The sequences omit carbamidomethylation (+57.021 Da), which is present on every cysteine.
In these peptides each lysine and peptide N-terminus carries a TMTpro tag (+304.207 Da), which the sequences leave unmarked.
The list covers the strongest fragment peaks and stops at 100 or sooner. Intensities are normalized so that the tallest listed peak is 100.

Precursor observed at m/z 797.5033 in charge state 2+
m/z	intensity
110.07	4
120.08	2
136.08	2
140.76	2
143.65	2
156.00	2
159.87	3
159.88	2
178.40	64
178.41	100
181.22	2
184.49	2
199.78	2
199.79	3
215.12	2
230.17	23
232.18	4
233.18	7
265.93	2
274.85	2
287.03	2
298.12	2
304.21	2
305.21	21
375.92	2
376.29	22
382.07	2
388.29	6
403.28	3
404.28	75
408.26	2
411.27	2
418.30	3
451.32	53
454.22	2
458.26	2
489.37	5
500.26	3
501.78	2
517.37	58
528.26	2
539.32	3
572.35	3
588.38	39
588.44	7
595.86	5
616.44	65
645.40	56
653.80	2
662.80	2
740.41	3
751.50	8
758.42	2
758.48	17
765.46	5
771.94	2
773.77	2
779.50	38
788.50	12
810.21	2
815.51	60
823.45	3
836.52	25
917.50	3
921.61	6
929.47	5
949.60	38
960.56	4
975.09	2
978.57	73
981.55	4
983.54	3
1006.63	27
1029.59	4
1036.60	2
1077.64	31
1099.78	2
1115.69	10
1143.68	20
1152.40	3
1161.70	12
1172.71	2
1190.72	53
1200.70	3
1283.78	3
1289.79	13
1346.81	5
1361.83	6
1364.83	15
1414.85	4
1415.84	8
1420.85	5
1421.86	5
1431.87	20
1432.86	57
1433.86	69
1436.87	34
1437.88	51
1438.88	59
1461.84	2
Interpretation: VLVYGLGHK - 99%
Mods: only the fixed ones; Chemical formula: C63[13C]14H126N14[15N]4O17; Monoisotopic mass: 1592.9899 Da; Precursor mass error: +1.3 ppm; Bonds covered: 8 of 8; Protein match: Probable E3 ubiquitin-protein ligase HECTD4 (HECTD4, Q9Y4D8); Location: 2618-2626; Species: Homo sapiens; Precursor neutral mass: 1592.992 Da; Residues whose order the peaks leave open: none
Fragment annotation: y1 +K 451.32; y2 +H 588.38; y3 +G 645.40; y4 +L 758.48; y5 +G 815.51; y5++ 408.26; y6 +Y 978.57; y7 +V 1077.64; y7++ 539.32; y8 +L 1190.72; y8++ 595.86; b1 +V 404.28; b2 +L 517.37; b3 +V 616.44; b4 +Y 779.50; b5 +G 836.52; b6 +L 949.60; b7 +G 1006.63; b8 +H 1143.68; b8++ 572.35; a1 376.29; a2 489.37; a3 588.44; a4 751.50; a6 921.61; a8 1115.69; precursor-H2O++ 788.50; H immonium 110.07; Y immonium 136.08; intact tag 305.21

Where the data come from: The analysed material came from Homo sapiens. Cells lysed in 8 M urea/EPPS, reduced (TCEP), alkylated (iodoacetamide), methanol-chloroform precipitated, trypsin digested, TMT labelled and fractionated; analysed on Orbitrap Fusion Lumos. The protein sample was treated with trypsin for digestion. Instrument: Orbitrap Fusion Lumos; fragmentation: HCD.